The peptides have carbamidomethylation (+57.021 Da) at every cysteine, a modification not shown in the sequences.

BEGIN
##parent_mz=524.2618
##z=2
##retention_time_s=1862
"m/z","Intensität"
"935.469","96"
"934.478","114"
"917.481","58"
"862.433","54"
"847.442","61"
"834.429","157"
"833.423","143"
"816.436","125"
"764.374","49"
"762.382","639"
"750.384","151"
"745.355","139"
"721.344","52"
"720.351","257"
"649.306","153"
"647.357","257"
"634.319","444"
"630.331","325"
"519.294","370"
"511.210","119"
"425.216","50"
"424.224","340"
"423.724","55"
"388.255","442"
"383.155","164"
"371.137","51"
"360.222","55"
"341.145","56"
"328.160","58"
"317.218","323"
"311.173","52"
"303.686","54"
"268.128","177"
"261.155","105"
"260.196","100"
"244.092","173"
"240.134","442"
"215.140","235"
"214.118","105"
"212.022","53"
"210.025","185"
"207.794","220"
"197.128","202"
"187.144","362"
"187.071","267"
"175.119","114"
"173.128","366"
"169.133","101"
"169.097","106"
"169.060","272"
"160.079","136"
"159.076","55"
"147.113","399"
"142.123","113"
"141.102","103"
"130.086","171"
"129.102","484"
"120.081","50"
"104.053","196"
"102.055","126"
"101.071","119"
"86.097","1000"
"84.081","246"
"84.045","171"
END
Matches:
1) EGVDQMAGLK: 99%
Molecular formula: C43H74N12O16S
Monoisotopic mass: 1046.5066 Da
Error: +2.3 ppm
Bonds covered: 8 of 9
Stretches of unproven order: E1-G2
Identified fragments: 84.045 is immonium E-H2O, 84.081 is immonium K-NH3, 86.097 is immonium L/I, 101.071 is immonium Q, 102.055 is a1, 104.053 is immonium M, 129.102 is y1-H2O, 130.086 is y1-NH3, 147.113 is y1, 159.076 is a2, 169.060 is b2-H2O, 187.071 is b2, 244.092 is int DQ, 260.196 is y2, 268.128 is b3-H2O, 317.218 is y3, 383.155 is b4-H2O, 388.255 is y4, 511.210 is b5-H2O, 519.294 is y5, 630.331 is y6-NH3, 647.357 is y6, 745.355 is y7-NH3, 762.382 is y7

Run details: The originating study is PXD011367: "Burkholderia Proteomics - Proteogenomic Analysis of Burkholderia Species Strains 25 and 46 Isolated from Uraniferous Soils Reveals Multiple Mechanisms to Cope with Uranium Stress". organism=Burkholderia sp. H5.7(2011). Conditions of this sample: strain: SRS-46; genome: SAMN08567954; material: cells; treatment: untreated (no uranium); dose: 0 µM uranium; time: 1 day; medium: 4 M medium with 0.04% yeast extract. The enzyme used for digestion was trypsin. The spectra were recorded on Q Exactive.